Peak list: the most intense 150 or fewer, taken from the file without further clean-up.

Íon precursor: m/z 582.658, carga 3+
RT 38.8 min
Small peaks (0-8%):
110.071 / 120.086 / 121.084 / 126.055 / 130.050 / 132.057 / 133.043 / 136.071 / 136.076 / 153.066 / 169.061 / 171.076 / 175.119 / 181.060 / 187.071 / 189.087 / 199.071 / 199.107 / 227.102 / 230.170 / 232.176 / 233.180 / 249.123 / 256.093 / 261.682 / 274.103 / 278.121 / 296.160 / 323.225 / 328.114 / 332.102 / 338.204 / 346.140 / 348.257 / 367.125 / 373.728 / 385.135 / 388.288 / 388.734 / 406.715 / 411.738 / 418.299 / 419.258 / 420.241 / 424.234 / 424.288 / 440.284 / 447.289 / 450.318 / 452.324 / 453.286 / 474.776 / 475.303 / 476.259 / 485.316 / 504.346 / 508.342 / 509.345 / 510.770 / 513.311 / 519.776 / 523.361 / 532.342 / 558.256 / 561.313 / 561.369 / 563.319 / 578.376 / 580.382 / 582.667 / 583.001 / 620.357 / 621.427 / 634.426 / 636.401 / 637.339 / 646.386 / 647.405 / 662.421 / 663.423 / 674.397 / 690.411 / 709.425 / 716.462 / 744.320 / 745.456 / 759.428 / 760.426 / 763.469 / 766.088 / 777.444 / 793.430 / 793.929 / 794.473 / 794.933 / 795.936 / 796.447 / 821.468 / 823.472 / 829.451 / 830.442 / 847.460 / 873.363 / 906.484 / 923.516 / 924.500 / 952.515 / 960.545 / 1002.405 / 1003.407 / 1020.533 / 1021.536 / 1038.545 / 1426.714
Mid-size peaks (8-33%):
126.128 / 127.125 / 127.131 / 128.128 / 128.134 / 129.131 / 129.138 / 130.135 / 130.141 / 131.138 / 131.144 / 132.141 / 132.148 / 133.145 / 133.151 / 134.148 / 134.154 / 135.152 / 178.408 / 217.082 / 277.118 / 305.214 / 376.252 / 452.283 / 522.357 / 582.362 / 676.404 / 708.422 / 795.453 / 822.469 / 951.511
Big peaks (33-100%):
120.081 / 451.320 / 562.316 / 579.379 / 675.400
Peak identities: y(1) +K[TMTpro] at 451.320, y(2) +A at 522.357, y(2)²⁺ at 261.682, y(3) +G at 579.379, y(4) +E at 708.422, y(5) +S at 795.453, y(6) +E at 924.500, b(1) +[TMTpro]-A at 376.252, b(2) +A at 447.289, b(3) +D at 562.316, b(4) +L at 675.400, b(5) +F at 822.469, b(6) +E at 951.511, b(7) +S at 1038.545, y(2)-H2O at 504.346, y(3)-H2O at 561.369, y(4)-H2O at 690.411, y(5)-H2O at 777.444, y(6)-H2O at 906.484, b(7)-H2O at 1020.533, a(1) at 348.257, a(4) at 647.405, a(5) at 794.473, a(6) at 923.516, AD internal at 187.071, ES-CO internal at 189.087, ES-H2O internal at 199.071, ES internal at 217.082, FE-CO internal at 249.123, SEG-H2O internal at 256.093, SEG internal at 274.103, FE internal at 277.118, immonium F at 120.081, cleaved tag at 305.214, reporter at 126.128, reporter at 127.125, reporter at 127.131, reporter at 128.128, reporter at 128.134, reporter at 129.131, reporter at 129.138, reporter at 130.135, reporter at 130.141, reporter at 131.138, reporter at 131.144, reporter at 132.141, reporter at 132.148, reporter at 133.145, reporter at 133.151, reporter at 134.148, reporter at 134.154, reporter at 135.152, immonium F 13C at 121.084, FE internal 13C at 278.121, y(1) 13C at 452.324, y(2) 13C at 523.361, b(3) 13C at 563.319, y(3) 13C at 580.382, b(4) 13C at 676.404, y(4) 13C at 709.425, b(5) 13C at 823.472, b(6) 13C at 952.515, b(7)-H2O 13C at 1021.536
Assignment: [TMTpro]-AADLFESEGAK[TMTpro]
Confidence: secure
PTMs: a TMTpro tag on the N-terminus and a TMTpro tag on K11
Organism: Homo sapiens
Residues the ladder does not order: none

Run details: Organism: Homo sapiens. The protease used was trypsin. Spectra were acquired by HCD fragmentation; the instrument was Orbitrap Fusion Lumos.